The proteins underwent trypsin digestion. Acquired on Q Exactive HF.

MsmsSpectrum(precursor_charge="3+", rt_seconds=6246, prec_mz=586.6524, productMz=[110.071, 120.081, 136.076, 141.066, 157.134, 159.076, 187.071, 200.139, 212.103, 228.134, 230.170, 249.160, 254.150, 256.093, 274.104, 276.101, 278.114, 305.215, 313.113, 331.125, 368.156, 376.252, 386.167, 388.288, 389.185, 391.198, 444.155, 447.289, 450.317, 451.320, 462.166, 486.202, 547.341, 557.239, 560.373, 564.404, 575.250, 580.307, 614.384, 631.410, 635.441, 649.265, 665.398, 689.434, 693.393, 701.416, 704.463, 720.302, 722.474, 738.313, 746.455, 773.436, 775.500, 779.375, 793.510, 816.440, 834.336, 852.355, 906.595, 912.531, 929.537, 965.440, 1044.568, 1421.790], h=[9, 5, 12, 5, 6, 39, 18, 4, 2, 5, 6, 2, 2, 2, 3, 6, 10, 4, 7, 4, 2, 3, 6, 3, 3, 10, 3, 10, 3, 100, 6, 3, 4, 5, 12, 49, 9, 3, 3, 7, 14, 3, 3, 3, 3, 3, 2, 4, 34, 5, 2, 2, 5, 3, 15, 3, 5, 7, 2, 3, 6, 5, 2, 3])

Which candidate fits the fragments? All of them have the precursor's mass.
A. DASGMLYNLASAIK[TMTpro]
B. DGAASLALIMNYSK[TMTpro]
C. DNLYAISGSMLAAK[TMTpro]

Answer: A

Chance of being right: 99%
Interpreted peaks:
imm Y 136.076
a2+ 159.076
b2+ 187.071
int(NL-CO) 200.139
int(NL) 228.134
b3-H2O+ 256.093
b3+ 274.104
int(SGM) 276.101
int(YN) 278.114
tag ion 305.215
b4-H2O+ 313.113
b4+ 331.125
int(SGML) 389.185
int(LYN) 391.198
b5-H2O+ 444.155
y1+ 451.320
b5+ 462.166
b6-H2O+ 557.239
y2+ 564.404
b6+ 575.250
y3+ 635.441
y4-H2O+ 704.463
b7-H2O+ 720.302
y4+ 722.474
b7+ 738.313
y5-H2O+ 775.500
y5+ 793.510
b8+ 852.355
y6+ 906.595
b9+ 965.440